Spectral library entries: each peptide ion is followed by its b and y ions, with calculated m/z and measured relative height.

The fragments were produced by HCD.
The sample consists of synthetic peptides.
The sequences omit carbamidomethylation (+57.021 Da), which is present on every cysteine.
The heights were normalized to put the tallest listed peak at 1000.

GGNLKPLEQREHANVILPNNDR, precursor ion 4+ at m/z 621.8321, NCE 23
308.1459=286 <y5^2>
364.6879=107 <y6^2>
515.6025=214 <b14^3>
548.6252=714 <b15^3>
559.2923=18 <y14^3>
586.3199=482 <b16^3>
615.2845=1000 <y5>
624.0146=428 <b17^3>
680.3600=36 <b12^2>
715.8786=18 <b13^2>
728.3686=286 <y6>
772.9000=54 <b14^2>
809.4516=18 <b8>
822.4343=250 <b15^2>
841.4526=89 <y7>
878.9763=232 <b16^2>
935.5183=125 <b17^2>

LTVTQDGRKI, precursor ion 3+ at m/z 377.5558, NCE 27
132.1019=90 <y1>
215.1390=290 <b2>
237.1634=50 <y4^2>
260.1969=40 <y2>
358.7061=150 <y6^2>
409.2299=1000 <y7^2>
458.7642=650 <y8^2>
473.3195=270 <y4>
500.2827=140 <b9^2>
509.2880=690 <y9^2>
588.3464=530 <y5>
716.4050=490 <y6>
817.4526=870 <y7>

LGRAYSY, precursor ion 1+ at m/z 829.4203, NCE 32
171.1128=60 <b2>
269.1132=250 <y2>
327.2139=1000 <b3>
398.2510=250 <b4>
432.1765=80 <y3>
561.3143=190 <b5>
648.3464=430 <b6>
659.3148=90 <y5>
716.3362=60 <y6>

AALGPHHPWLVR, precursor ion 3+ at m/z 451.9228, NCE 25
143.0815=190 <b2>
175.1190=40 <y1>
256.1656=50 <b3>
274.1874=20 <y2>
313.1870=30 <b4>
335.7054=450 <y5^2>
342.6824=10 <b7^2>
387.2714=70 <y3>
404.2348=60 <y6^2>
472.7643=150 <y7^2>
521.2907=250 <y8^2>
540.7905=20 <b10^2>
547.2987=20 <b6>
549.8014=900 <y9^2>
573.3508=60 <y4>
606.3434=1000 <y10^2>
641.8620=170 <y11^2>
670.4035=300 <y5>
684.3576=120 <b7>
807.4624=100 <y6>
944.5213=10 <y7>

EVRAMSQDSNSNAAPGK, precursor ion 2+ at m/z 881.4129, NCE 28
147.1128=40 <y1>
204.1343=40 <y2>
301.1870=1000 <y3>
372.2242=130 <y4>
443.2613=20 <y5>
587.2970=10 <b5>
603.2644=10 <b11^2>
644.3362=10 <y7>
695.8044=130 <b13^2>
731.3230=40 <b14^2>
802.3876=10 <b7>
808.3601=10 <b16^2>
816.8915=180 <y16^2>
845.4112=70 <y9>
917.4146=110 <b8>
1319.5645=20 <b12>
1390.6016=80 <b13>
1461.6387=530 <b14>

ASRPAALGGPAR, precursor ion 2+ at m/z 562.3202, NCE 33
159.0764=40 <b2>
175.1190=260 <y1>
315.1775=520 <b3>
343.2088=10 <y3>
362.7086=20 <b8^2>
391.2194=20 <b9^2>
400.2303=30 <y4>
405.2350=180 <y9^2>
439.7458=30 <b10^2>
457.2518=100 <y5>
483.2856=50 <y10^2>
526.8016=20 <y11^2>
554.3045=80 <b6>
570.3358=90 <y6>
641.3729=80 <y7>
667.3886=60 <b7>
712.4100=50 <y8>
724.4100=70 <b8>
781.4315=240 <b9>
809.4628=1000 <y9>
949.5214=160 <b11>

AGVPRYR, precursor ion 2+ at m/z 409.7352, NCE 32
129.0659=184 <b2>
175.1190=1000 <y1>
228.1343=132 <b3>
296.1717=790 <y4^2>
338.1823=237 <y2>
345.7059=105 <y5^2>
374.2166=237 <y6^2>
481.2881=211 <b5>
591.3362=605 <y4>
747.4260=79 <y6>

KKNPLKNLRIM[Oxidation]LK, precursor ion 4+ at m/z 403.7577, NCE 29
129.1022=637 <b2^2>
147.1128=121 <y1>
226.1440=44 <y5^3>
257.1972=22 <b2>
260.1969=33 <y2>
291.1921=22 <b5^2>
338.7124=22 <y5^2>
344.5513=22 <y8^3>
355.2396=22 <b6^2>
371.2401=44 <b3>
395.2544=330 <y6^2>
407.2323=22 <y3>
414.5969=165 <y10^3>
451.6114=110 <b11^3>
452.2758=396 <y7^2>
452.6112=77 <y11^3>
468.2929=132 <b4>
489.3060=66 <b12^3>
495.3096=604 <y12^3>
516.3234=1000 <y8^2>
520.3163=22 <y4>
572.8654=77 <y9^2>
581.3770=44 <b5>
621.3917=264 <y10^2>
676.9134=33 <b11^2>
678.4132=110 <y11^2>
903.5444=33 <y7>

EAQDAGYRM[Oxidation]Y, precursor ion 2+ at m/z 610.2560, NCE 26
182.0812=90 <y1>
201.0870=80 <b2>
329.1166=50 <y2>
329.1456=50 <b3>
388.6734=20 <y6^2>
444.1725=60 <b4>
485.2177=260 <y3>
510.2162=220 <y8^2>
515.2096=60 <b5>
519.7191=30 <b9^2>
545.7347=40 <y9^2>
648.2810=220 <y4>
705.3025=1000 <y5>
776.3396=480 <y6>
891.3665=690 <y7>
1019.4251=160 <y8>
1038.4309=30 <b9>